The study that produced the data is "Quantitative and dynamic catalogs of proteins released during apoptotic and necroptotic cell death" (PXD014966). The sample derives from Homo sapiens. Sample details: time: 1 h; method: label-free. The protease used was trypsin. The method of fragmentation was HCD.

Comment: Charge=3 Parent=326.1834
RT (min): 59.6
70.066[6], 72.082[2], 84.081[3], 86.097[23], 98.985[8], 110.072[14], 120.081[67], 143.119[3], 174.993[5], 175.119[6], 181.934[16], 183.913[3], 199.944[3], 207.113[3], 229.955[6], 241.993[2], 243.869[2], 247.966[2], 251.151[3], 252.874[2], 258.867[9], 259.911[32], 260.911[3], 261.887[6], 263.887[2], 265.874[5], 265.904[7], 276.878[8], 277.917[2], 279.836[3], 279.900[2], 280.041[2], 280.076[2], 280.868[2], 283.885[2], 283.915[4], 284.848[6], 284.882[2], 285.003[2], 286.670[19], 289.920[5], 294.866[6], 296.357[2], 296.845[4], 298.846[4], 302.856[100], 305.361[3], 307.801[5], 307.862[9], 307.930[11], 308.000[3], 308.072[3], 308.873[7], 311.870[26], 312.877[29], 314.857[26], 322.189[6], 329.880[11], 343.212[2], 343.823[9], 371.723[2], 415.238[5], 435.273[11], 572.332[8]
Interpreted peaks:
175.119: y1 +R
322.189: y2 +F
435.273: y3 +L
572.332: y4 +H
286.670: y4++
343.212: y5++ +L
371.723: y6++ +G
415.238: y7++ +S
207.113: a2
86.097: imm L/I
110.072: imm H
120.081: imm F
Best match: FSGLHLFR (confidence 0.99)
Modified residues: none | Molecular formula: C47H69N13O10 | Precursor mass error: -0.7 ppm | Matched intensity: 28% | Bond coverage: 7 of 7 | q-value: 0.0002 | Source protein: Chondroitin sulfate glucuronyltransferase (CHPF2, Q9P2E5) | Position in protein: 711-718 | Taxon: Homo sapiens | Order not shown by the fragments: none